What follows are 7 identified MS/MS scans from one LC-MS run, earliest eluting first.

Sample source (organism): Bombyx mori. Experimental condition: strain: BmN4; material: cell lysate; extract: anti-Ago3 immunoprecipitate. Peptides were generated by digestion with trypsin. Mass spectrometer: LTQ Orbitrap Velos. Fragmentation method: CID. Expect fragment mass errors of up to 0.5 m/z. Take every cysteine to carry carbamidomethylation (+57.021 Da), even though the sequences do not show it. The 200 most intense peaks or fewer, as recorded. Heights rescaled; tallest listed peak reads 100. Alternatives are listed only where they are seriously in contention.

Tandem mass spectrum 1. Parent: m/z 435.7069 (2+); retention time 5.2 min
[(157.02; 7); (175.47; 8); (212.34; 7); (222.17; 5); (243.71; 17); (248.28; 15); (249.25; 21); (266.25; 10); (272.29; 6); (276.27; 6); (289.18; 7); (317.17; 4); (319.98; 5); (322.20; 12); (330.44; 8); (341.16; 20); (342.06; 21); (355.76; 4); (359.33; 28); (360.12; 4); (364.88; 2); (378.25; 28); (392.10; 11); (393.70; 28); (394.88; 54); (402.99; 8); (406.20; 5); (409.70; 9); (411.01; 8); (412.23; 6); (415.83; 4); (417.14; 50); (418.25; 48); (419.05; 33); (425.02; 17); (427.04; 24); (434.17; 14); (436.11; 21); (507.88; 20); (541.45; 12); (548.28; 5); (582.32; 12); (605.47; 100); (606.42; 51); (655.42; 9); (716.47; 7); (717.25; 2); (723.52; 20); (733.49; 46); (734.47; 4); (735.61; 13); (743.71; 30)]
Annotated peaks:
ion	m/z
y2 +NR	289.18
y4 +CV	548.28
y5 +G	605.47
y6 +Q	733.49
b2 +HQ	266.25
b5 +GCV	582.32
y2-NH3	272.29
y6-NH3	716.47
b2-H2O	248.28
b2-NH3	249.25
prec-H2O++	427.04
y5 isotope	606.42
y6 isotope	734.47
Rank 1: HQGCVNR
P(correct): 98%
Other candidates: -
Molecular formula: C33H55N15O11S; Calculated monoisotopic mass: 869.3926 Da; Organism: Bombyx mori; Order taken from the database: C4-V5, N6-R7

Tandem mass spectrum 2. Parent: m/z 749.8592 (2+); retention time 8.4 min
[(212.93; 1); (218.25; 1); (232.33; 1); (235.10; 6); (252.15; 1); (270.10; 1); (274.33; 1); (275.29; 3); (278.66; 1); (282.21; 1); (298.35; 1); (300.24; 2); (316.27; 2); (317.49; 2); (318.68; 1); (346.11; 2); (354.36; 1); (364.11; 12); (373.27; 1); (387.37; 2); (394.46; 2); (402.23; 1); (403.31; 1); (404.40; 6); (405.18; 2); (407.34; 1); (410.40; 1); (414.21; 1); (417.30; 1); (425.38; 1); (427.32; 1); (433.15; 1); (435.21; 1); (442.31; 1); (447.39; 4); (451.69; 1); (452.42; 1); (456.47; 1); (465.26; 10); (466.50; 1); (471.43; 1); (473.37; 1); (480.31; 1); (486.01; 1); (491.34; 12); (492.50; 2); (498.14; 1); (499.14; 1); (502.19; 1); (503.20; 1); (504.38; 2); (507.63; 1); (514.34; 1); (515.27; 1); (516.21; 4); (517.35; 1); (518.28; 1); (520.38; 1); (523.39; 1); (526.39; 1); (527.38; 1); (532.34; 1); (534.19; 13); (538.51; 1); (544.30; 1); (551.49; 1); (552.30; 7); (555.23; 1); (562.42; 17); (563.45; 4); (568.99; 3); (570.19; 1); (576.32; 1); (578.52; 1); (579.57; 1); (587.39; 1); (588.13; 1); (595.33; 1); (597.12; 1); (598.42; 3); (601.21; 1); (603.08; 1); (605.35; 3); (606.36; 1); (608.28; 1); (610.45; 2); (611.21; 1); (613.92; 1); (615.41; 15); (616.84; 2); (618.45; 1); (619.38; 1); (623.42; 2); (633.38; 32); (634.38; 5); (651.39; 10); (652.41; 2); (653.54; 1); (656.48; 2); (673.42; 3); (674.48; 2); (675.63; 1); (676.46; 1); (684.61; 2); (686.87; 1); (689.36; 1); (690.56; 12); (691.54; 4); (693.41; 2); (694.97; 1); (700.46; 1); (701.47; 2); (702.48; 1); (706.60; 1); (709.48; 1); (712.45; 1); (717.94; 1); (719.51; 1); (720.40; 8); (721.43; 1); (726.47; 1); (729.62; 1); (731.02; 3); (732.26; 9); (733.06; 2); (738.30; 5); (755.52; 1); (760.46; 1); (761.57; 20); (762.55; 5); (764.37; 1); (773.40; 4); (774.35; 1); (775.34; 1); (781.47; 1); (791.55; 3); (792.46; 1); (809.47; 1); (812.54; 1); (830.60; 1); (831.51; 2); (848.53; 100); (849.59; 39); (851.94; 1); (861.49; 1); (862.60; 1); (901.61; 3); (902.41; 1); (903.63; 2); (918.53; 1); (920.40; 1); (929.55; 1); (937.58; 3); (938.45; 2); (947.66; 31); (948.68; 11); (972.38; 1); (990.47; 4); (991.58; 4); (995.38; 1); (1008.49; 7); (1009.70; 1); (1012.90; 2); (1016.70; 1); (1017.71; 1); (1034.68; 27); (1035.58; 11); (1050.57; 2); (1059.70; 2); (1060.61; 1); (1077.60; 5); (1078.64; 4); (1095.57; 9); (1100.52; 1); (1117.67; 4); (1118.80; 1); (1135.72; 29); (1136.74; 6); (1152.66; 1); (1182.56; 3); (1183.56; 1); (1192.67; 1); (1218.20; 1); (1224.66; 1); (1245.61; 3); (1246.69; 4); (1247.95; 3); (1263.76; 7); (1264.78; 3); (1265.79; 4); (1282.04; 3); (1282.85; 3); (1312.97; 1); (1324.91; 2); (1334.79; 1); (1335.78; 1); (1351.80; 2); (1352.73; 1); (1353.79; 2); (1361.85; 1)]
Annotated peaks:
ion	m/z
y4	404.40
y5 +S	491.34
y6 +A	562.42
y7 +Q	690.56
y8 +A	761.57
y9 +S	848.53
y10 +V	947.66
y11 +S	1034.68
y12 +T	1135.72
y14 +SE	1351.80
b2 +M(+15.99)S	235.10
b3 +E	364.11
b4 +T	465.26
b5 +S	552.30
b6 +V	651.39
b7 +S	738.30
b9 +AQ	937.58
b10 +A	1008.49
b11 +S	1095.57
b12 +S	1182.56
y3-NH3	300.24
y7-NH3	673.42
y9-NH3	831.51
y12-H2O	1117.67
y13-H2O	1246.69
b4-H2O	447.39
b5-H2O	534.19
b7-H2O	720.40
b8-H2O	791.55
b10-H2O	990.47
b10-NH3	991.58
b11-H2O	1077.60
b13-H2O	1263.76
a6	623.42
y5 isotope	492.50
y6 isotope	563.45
b6 isotope	652.41
y7 isotope	691.54
b7-H2O isotope	721.43
y8 isotope	762.55
b8-H2O isotope	792.46
y9 isotope	849.59
b9 isotope	938.45
y10 isotope	948.68
y11 isotope	1035.58
y12-H2O isotope	1118.80
y12 isotope	1136.74
b12 isotope	1183.56
Rank 1: M(+15.99)SETSVSAQASSVAK
P(correct): 99%
Other candidates: -
Molecular formula: C59H103N17O26S; Calculated monoisotopic mass: 1497.6981 Da; Organism: Bombyx mori; Order taken from the database: V13-K15

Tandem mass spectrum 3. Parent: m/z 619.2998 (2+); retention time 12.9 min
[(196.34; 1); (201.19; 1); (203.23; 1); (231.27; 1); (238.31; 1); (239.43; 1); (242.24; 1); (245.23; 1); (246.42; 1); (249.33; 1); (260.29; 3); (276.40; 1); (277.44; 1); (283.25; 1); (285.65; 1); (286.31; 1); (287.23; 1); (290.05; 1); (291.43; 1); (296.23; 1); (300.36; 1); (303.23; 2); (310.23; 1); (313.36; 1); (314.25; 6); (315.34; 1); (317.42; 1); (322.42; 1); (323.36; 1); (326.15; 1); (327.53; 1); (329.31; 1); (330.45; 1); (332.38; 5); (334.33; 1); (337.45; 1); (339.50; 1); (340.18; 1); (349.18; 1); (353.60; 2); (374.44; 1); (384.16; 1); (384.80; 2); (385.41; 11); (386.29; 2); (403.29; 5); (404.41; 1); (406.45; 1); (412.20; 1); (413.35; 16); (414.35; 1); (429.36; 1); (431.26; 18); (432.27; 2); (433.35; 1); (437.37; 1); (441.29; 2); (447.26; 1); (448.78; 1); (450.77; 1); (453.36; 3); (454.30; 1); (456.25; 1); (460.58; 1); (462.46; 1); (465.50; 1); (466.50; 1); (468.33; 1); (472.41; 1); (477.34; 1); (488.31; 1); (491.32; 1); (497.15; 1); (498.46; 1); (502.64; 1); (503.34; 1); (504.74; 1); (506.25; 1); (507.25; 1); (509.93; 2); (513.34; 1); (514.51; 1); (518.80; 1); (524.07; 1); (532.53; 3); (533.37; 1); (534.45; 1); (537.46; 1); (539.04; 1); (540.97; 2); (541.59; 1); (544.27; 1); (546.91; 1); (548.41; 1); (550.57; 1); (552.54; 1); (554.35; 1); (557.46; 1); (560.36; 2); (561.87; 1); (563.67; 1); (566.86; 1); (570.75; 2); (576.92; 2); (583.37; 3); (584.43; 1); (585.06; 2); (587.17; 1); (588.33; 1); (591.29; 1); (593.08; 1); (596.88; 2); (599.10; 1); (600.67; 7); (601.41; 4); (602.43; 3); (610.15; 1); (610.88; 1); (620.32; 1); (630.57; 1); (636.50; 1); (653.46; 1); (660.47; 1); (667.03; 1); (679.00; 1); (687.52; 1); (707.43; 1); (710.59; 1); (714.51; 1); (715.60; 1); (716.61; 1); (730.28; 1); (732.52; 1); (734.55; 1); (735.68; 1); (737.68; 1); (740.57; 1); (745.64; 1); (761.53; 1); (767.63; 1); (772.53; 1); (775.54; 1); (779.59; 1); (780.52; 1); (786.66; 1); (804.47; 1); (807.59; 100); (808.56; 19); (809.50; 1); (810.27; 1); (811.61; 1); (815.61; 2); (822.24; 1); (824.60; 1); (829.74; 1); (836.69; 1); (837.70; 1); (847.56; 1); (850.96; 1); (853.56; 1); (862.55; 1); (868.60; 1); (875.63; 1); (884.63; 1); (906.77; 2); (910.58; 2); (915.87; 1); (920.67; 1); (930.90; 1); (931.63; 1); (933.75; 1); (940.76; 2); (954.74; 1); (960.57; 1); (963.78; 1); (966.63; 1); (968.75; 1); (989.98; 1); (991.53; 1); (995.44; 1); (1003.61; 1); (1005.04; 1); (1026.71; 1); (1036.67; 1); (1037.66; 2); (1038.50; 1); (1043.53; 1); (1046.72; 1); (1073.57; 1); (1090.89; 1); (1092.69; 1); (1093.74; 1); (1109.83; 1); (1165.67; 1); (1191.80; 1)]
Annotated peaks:
ion	m/z
y3 +YDR	453.36
y7	807.59
y8 +V	906.77
y9 +M	1037.66
b3 +EAM	332.38
b4 +V	431.26
b3-H2O	314.25
b4-H2O	413.35
a4	403.29
b4-H2O isotope	414.35
b4 isotope	432.27
y3 isotope	454.30
y7 isotope	808.56
y9 isotope	1038.50
Rank 1: EAMVPGSIYDR
P(correct): 98%
Other candidates: -
Molecular formula: C53H84N14O18S; Calculated monoisotopic mass: 1236.5809 Da; Organism: Bombyx mori; Order taken from the database: E1-A2, P5-I8, Y9-R11

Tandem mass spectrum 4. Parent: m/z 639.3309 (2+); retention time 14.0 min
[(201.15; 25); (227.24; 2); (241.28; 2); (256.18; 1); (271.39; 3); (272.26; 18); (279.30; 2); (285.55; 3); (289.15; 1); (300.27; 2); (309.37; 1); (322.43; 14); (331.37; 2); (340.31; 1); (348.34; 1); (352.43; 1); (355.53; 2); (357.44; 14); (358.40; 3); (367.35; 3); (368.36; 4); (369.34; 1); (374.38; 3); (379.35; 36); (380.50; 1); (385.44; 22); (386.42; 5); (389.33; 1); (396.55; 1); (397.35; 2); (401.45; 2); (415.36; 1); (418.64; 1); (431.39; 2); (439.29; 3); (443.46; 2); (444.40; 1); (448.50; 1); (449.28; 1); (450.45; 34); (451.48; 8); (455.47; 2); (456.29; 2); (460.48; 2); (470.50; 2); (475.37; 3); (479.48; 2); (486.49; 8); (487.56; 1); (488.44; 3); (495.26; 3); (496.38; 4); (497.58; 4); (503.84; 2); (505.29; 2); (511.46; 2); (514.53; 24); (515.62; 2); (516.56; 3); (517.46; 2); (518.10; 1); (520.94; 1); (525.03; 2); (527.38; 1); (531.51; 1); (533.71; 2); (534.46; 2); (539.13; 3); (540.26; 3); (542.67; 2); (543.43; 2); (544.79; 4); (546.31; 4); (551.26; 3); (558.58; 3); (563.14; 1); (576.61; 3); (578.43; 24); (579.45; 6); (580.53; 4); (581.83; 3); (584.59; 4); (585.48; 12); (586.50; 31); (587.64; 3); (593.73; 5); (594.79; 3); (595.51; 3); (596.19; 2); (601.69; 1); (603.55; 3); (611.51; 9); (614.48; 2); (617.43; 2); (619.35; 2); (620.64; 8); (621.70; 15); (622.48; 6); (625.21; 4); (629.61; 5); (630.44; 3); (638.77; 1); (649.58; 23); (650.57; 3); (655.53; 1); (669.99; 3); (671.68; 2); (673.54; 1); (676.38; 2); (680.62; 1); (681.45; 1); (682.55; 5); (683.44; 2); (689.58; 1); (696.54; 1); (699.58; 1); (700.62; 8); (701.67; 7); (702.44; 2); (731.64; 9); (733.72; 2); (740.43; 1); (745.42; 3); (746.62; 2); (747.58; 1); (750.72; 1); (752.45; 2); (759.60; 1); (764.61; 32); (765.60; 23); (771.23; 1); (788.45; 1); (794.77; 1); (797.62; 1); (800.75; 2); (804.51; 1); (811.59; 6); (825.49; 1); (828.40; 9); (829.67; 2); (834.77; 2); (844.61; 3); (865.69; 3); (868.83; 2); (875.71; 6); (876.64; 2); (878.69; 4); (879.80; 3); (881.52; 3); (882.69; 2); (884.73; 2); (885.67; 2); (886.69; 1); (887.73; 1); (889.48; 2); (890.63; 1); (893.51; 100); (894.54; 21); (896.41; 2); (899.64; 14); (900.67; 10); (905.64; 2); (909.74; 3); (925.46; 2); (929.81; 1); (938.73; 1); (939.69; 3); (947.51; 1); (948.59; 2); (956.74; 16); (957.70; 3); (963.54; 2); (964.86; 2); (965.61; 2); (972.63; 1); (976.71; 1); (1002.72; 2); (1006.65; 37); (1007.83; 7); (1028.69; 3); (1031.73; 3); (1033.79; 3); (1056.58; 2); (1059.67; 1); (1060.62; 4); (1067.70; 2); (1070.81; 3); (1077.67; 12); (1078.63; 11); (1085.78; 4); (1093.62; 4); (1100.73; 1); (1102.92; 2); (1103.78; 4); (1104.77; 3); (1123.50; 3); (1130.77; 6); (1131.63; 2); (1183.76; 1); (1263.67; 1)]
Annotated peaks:
ion	m/z
y2 +FR	322.43
y3 +G	379.35
y4 +A	450.45
y5 +Q	578.43
y6 +A	649.58
y7 +D	764.61
y8 +E	893.51
y9 +I	1006.65
y10 +A	1077.67
b2 +SL	201.15
b3 +A	272.26
b4 +I	385.44
b5 +E	514.53
b6 +D	629.61
b7 +A	700.62
b8 +Q	828.40
b9 +A	899.64
b10 +G	956.74
b11 +F	1103.78
y10-NH3	1060.62
b4-H2O	367.35
b5-H2O	496.38
b6-H2O	611.51
b7-H2O	682.55
b8-NH3	811.59
b9-H2O	881.52
b10-NH3	939.69
b11-H2O	1085.78
a4	357.44
a5	486.49
y3 isotope	380.50
b4 isotope	386.42
y4 isotope	451.48
b5 isotope	515.62
y5 isotope	579.45
y6 isotope	650.57
b7-H2O isotope	683.44
b9-H2O isotope	882.69
y8 isotope	894.54
b9 isotope	900.67
b10 isotope	957.70
y9 isotope	1007.83
b11 isotope	1104.77
Rank 1: SLAIEDAQAGFR
P(correct): 99%
Other candidates: -
Molecular formula: C55H88N16O19; Calculated monoisotopic mass: 1276.6412 Da; Order taken from the database: S1-L2

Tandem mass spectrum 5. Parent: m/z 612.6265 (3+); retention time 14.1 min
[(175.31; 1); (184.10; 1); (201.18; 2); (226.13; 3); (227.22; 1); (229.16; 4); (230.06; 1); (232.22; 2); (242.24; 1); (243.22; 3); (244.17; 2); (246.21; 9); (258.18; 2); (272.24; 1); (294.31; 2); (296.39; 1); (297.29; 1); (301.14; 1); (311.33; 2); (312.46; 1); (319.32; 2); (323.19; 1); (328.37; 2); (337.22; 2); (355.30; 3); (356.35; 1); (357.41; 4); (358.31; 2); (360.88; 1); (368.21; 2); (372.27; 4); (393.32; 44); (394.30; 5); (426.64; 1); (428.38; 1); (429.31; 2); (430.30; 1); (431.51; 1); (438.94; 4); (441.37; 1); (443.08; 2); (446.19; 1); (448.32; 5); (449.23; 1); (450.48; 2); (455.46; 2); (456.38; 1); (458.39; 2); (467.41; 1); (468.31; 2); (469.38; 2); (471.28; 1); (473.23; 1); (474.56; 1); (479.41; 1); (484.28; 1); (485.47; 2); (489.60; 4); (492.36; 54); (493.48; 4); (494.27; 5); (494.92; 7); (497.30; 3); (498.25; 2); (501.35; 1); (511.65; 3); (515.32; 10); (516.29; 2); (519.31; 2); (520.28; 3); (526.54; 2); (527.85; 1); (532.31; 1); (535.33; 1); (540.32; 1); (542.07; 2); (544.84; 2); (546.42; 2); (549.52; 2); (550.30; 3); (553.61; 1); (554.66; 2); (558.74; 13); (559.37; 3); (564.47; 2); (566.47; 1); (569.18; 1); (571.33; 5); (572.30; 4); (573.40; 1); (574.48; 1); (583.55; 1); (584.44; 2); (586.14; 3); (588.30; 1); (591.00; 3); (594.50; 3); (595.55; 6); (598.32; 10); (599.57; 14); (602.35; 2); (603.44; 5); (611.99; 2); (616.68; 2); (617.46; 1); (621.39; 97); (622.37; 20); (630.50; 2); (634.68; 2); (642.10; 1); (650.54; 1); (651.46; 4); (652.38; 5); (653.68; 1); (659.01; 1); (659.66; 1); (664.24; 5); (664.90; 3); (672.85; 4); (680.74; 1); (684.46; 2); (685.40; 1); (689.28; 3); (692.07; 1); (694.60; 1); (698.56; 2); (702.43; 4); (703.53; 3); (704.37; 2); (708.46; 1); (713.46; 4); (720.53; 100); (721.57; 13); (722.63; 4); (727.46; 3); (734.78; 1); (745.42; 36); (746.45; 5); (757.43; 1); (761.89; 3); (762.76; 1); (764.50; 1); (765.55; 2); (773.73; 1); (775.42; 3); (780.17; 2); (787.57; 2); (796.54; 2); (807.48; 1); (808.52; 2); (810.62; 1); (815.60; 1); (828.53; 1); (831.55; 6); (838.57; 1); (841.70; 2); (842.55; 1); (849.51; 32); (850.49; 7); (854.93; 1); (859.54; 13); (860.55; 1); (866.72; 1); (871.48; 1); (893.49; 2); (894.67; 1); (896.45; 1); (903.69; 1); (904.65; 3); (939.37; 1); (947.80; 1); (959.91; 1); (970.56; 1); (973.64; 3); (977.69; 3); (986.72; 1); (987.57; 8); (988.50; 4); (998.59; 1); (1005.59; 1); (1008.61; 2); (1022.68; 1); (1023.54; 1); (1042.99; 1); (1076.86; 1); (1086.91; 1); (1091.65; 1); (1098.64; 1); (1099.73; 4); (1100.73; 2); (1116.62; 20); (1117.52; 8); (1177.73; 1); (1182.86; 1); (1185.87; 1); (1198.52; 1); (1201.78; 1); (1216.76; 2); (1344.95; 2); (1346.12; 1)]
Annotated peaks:
ion	m/z
y2 +AR	246.21
y3 +F	393.32
y4 +V	492.36
y5 +E	621.39
y6 +V	720.53
y7 +E	849.51
y8 +Q	977.69
y9++ +N	546.42
b3 +HTE	368.21
b4 +F	515.32
b6 +TE	745.42
b7 +N	859.54
b8 +Q	987.57
b8++	494.27
b9 +E	1116.62
b9++	558.74
b11++ +VE	672.85
y5-H2O	603.44
b4-H2O	497.30
b5-H2O	598.32
b10-H2O++	599.57
y3 isotope	394.30
y4 isotope	493.48
b4 isotope	516.29
y5 isotope	622.37
y6 isotope	721.57
b6 isotope	746.45
y7 isotope	850.49
b7 isotope	860.55
b8 isotope	988.50
b9 isotope	1117.52
Rank 1: HTEFTENQEVEVFAR
P(correct): 99%
Other candidates: -
Molecular formula: C80H118N22O28; Calculated monoisotopic mass: 1834.8486 Da; Order taken from the database: H1-E3, T5-E6, A14-R15

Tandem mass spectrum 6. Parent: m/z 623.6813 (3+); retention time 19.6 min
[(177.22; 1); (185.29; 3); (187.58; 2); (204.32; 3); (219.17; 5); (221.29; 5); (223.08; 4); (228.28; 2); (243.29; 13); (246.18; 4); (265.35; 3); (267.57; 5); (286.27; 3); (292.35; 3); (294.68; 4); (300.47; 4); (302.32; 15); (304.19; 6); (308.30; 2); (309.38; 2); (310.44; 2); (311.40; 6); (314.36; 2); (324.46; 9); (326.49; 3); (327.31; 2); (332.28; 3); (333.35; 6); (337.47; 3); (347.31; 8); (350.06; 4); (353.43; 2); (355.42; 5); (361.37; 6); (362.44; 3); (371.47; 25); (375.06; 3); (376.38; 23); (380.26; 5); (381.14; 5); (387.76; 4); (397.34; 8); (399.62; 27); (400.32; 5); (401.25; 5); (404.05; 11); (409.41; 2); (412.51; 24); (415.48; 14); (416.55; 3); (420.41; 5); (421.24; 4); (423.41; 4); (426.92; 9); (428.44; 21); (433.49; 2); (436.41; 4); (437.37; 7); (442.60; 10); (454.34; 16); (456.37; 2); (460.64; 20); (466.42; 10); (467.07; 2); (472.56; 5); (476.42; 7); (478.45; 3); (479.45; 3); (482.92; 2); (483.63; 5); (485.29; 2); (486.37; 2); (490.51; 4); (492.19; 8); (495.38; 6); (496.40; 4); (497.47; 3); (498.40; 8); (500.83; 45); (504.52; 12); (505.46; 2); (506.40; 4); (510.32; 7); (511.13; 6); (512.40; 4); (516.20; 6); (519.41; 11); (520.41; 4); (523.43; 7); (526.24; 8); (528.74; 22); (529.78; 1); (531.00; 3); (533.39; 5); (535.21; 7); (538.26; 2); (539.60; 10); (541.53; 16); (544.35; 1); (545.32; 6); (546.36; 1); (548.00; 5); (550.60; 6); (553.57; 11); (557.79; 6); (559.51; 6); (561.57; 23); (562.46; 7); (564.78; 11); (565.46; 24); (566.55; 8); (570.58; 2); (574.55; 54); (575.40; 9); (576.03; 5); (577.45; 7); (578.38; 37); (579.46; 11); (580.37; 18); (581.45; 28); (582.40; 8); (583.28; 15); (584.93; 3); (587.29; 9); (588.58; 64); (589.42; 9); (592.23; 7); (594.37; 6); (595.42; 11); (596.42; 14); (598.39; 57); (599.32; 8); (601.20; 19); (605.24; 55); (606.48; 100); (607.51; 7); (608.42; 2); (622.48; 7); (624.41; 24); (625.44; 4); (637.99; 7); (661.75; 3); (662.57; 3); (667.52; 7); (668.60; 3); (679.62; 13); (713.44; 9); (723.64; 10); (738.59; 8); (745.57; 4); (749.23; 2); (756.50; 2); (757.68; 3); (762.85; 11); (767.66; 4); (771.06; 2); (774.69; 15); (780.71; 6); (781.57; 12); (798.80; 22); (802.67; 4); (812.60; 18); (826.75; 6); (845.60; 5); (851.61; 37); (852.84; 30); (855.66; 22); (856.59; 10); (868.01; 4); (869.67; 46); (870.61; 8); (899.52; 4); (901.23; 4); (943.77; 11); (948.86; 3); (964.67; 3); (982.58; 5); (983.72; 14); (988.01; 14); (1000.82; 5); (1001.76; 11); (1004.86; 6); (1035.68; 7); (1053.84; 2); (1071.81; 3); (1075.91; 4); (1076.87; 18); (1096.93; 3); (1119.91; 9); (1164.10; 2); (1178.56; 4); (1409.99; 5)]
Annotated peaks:
ion	m/z
y3 +TAR	347.31
y4 +L	460.64
y5 +N	574.55
y7 +TV	774.69
y9 +PE	1000.82
y9++	500.83
y10 +A	1071.81
b2 +LA	185.29
b4 +GW	428.44
b6 +GL	598.39
b8 +SI	798.80
b9 +A	869.67
b14	1409.99
b16++ +LT	812.60
b9-H2O	851.61
b11-H2O++	539.60
y5 isotope	575.40
b6 isotope	599.32
b9 isotope	870.61
Rank 1: LAGWGLSIAPETVNLTAR
P(correct): 90%
Other candidates: -
Molecular formula: C84H137N23O25; Calculated monoisotopic mass: 1868.0156 Da; Order taken from the database: L1-A2, G3-W4, G5-L6, S7-I8, P10-E11, T12-V13, A17-R18

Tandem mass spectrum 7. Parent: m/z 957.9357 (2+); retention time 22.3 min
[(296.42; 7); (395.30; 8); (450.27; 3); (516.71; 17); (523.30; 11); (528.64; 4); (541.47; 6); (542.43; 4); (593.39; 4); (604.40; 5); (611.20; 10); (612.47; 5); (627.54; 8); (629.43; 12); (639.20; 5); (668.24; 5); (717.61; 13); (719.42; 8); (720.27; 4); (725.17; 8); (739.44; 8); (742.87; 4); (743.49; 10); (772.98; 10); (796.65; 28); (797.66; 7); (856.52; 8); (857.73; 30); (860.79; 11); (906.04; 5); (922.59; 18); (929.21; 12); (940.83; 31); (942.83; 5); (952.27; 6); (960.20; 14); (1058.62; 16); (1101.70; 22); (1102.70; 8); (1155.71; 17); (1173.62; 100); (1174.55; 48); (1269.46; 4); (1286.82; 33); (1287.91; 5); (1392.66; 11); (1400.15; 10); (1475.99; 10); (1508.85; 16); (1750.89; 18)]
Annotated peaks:
ion	m/z
y5	523.30
y7 +TD	739.44
y8 +G	796.65
y10 +DF	1058.62
y11 +D	1173.62
y12 +L	1286.82
b6	629.43
b8 +LD	857.73
b13	1392.66
y11-H2O	1155.71
b6-NH3	612.47
b10-H2O	1101.70
b17-H2O	1750.89
y8 isotope	797.66
b10-H2O isotope	1102.70
y11 isotope	1174.55
y12 isotope	1287.91
Rank 1: DALTDLLDDFGTDDGGFK
P(correct): 90%
Other candidates: -
Molecular formula: C83H123N19O33; Calculated monoisotopic mass: 1913.8531 Da; Order taken from the database: D1-L6, D9-F10, T12-D13, D14-K18